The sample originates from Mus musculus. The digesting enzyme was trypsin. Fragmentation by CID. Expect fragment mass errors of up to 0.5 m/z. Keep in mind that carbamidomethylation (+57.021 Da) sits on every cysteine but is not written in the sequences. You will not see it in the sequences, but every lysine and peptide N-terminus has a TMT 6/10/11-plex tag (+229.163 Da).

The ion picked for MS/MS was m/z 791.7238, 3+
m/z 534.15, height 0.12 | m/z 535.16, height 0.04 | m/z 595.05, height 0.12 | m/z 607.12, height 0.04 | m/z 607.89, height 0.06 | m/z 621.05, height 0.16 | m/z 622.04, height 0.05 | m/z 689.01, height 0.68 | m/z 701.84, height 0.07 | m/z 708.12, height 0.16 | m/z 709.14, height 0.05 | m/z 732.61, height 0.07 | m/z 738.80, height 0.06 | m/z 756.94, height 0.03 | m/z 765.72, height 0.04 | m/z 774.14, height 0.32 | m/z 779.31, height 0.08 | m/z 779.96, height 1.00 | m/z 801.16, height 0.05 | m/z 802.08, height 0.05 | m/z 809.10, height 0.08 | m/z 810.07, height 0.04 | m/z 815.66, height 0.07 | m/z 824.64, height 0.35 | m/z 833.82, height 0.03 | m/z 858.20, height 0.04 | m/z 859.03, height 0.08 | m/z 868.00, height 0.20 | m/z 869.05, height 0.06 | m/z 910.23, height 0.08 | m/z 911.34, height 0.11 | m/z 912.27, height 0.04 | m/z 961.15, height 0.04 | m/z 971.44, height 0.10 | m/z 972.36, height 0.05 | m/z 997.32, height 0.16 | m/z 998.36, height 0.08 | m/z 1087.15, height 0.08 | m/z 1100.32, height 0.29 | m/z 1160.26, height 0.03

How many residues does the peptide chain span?
Number of residues: 19.

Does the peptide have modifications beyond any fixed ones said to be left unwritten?
No modification to report.

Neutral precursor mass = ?
It is 2372.150 Da, since (m/z − 1.00728) × 3 gives that value.

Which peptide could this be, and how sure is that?
- SLEEIGIQNYSTTSSCQAR [firm]

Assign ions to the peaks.
y4 (534.15); y4 isotope (535.16); y5 (621.05); y5 isotope (622.04); b10²⁺ (689.01); y12²⁺ (701.84); y6 (708.12); y6 isotope (709.14); b12-H2O²⁺ (774.14); b5 (801.16); y7 (809.10); y7 isotope (810.07); b13-H2O²⁺ (824.64); b6 (858.20); b14-H2O²⁺ (868.00); y8 (910.23); b15-H2O²⁺ (911.34); b7 (971.44); y9 (997.32); y9 isotope (998.36); b18²⁺ (1100.32); y10 (1160.26)

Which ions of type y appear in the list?
y4, y5, y6, y7, y8, y9, y10 and y12.